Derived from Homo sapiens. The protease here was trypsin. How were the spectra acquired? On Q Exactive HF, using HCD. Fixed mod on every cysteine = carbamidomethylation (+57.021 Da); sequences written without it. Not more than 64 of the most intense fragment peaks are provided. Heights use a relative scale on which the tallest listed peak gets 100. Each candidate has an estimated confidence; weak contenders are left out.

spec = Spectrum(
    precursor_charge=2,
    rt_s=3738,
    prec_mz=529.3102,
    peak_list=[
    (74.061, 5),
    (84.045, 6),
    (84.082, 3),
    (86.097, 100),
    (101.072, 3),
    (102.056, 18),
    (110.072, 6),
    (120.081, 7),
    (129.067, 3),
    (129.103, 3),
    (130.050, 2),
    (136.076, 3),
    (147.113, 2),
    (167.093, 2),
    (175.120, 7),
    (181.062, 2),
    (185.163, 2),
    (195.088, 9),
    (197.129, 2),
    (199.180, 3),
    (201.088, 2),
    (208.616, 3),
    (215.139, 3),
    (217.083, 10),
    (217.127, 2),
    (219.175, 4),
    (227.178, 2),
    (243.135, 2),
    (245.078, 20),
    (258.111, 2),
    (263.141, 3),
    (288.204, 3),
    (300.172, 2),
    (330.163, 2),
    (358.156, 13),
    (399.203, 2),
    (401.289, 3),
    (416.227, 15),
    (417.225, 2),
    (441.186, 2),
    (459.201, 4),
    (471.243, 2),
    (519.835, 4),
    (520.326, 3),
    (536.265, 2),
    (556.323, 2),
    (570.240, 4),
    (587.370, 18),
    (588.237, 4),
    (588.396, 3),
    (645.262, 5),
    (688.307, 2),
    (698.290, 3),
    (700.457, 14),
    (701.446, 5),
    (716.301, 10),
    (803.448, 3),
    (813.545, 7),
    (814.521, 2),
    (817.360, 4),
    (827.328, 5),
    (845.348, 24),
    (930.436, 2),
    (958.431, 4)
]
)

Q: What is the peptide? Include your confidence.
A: DEIIWLLR, almost certain

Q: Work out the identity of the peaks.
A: 84.05 -> E-H2O immonium | 86.10 -> L/I immonium | 102.06 -> E immonium | 175.12 -> y1 | 199.18 -> int II-CO | 215.14 -> int EI-CO | 217.08 -> a2 | 227.18 -> int II | 243.14 -> int EI | 245.08 -> b2 | 288.20 -> y2 | 300.17 -> int IW | 330.16 -> a3 | 401.29 -> y3 | 471.24 -> b4 | 587.37 -> y4 | 700.46 -> y5 | 813.55 -> y6

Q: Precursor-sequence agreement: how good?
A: The deviation from the calculated m/z of 529.3057 is +8.6 ppm.

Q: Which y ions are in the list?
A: y1, y2, y3, y4, y5 and y6.

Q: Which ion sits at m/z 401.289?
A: The peak at m/z 401.289 belongs to y3, i.e. the last 3 residues (LLR), charge 1+.